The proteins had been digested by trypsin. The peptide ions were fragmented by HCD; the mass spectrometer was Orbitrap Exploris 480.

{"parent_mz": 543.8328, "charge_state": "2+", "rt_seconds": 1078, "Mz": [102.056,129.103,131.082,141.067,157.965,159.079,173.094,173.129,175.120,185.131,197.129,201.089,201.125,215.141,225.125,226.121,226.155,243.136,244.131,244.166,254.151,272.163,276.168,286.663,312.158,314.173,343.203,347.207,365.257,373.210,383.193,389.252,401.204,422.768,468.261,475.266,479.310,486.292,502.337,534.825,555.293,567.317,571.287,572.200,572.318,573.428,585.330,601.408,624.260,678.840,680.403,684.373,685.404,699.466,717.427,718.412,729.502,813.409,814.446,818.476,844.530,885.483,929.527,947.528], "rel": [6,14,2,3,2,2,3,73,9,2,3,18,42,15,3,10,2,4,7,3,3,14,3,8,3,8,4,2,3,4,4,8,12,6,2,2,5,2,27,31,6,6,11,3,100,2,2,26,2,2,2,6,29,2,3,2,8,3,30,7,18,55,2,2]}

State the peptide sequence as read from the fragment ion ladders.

For precursor m/z 543.8328 and charge 2+: neutral mass 1085.651 Da.

y series, read from the C-terminus, beginning at water plus a proton (19.018):
y1 175.120: +156.102 = R
y2 276.168: +101.048 = T
y3 389.252: +113.084 = L/I
y4 502.337: +113.085 = L/I
y5 601.408: +99.071 = V
y6 729.502: +128.094 = K
y7 844.530: +115.028 = D
Last y ion to MH+: 242.13 = possibly E + L/I, or K + N

b ladder as read from the N-terminus, with a proton (1.007) as the base:
b2 243.136: +242.129 = possibly E + L/I, or K + N
b? 585.330: +342.194 = possibly R + W

Sequence with mass gaps: [gap 242.129]DKVLLTR. I and L are not distinguished.

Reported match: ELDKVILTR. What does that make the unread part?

The gap of 242.129 is EL, calculated 242.127.
Whole peptide: calculated 1085.644 Da, measured 1085.651.

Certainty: 99%
Peak labels: 175.120 (y(1)) | 276.168 (y(2)) | 389.252 (y(3)) | 502.337 (y(4)) | 601.408 (y(5)) | 729.502 (y(6)) | 365.257 (y(6)(2+)) | 844.530 (y(7)) | 422.768 (y(7)(2+)) | 479.310 (y(8)(2+)) | 243.136 (b(2)) | 585.330 (b(5)) | 225.125 (b(2)-H2O) | 567.317 (b(5)-H2O) | 680.403 (b(6)-H2O) | 102.056 (a(1)) | 215.141 (a(2)) | 534.825 (prec-H2O(2+))
Probable co-eluting peptide: SLAELPQTAR, 2+, precursor 543.31. Ions: 201.125 (b(2)) | 272.163 (b(3)) | 347.207 (y(3)) | 401.204 (b(4)) | 475.266 (y(4)) | 572.318 (y(5)) | 685.404 (y(6)) | 814.446 (y(7)) | 885.483 (y(8))